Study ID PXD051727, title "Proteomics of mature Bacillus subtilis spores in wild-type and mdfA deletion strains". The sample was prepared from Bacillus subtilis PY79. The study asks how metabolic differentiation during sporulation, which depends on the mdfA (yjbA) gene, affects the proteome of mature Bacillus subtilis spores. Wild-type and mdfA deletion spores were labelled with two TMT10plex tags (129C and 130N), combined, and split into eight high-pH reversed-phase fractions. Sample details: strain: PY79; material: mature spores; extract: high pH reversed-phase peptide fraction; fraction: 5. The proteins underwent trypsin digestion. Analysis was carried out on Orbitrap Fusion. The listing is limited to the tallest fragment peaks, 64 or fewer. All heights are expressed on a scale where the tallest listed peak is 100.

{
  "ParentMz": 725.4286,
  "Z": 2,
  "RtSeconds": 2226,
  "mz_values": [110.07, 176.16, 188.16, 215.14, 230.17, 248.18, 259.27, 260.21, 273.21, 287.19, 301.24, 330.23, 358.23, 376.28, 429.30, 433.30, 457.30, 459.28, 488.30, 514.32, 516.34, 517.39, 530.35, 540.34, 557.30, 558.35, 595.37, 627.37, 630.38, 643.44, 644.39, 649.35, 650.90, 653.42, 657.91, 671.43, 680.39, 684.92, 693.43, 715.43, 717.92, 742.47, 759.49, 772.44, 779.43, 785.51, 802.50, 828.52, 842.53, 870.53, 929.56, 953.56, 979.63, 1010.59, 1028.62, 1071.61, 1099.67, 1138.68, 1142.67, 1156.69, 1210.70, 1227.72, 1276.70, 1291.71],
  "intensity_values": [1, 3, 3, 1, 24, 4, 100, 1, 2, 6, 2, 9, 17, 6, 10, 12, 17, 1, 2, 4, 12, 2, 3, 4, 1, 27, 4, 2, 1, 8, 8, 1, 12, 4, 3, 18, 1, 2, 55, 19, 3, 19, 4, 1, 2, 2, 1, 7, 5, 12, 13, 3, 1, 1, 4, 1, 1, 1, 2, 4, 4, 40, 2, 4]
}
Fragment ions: 376.28 = y(1); 433.30 = y(2); 779.43 = y(5); 287.19 = b(1); 358.23 = b(2); 457.30 = b(3); 558.35 = b(4); 671.43 = b(5); 742.47 = b(6); 870.53 = b(7); 516.34 = y(3)-64; 644.39 = y(4)-64; 715.43 = y(5)-64; 828.52 = y(6)-64; 929.56 = y(7)-64; 1099.67 = y(9)-64; 540.34 = b(4)-18; 653.42 = b(5)-18; 953.56 = b(8)-64; 1010.59 = b(9)-64; 330.23 = a(2); 429.30 = a(3); 530.35 = a(4); 643.44 = a(5); 842.53 = a(7); 693.43 = prec-64^2+; 230.17 = tag ion
Peptide call: (tmt)-GAVTIAQM(ox)GK(tmt) (firm)
Elemental formula: C57[13C]8H114N14[15N]2O18S
Calculated monoisotopic mass: 1448.8427 Da
Precursor mass error: -0.0 ppm
Matched intensity: 58%
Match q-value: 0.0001
Source protein: 1-acyl-sn-glycerol-3-phosphate acyltransferase (plsC, O07584)
Location: 124-133
Taxon: Bacillus subtilis
Precursor neutral mass: 1448.843 Da
Residues whose order the peaks leave open: none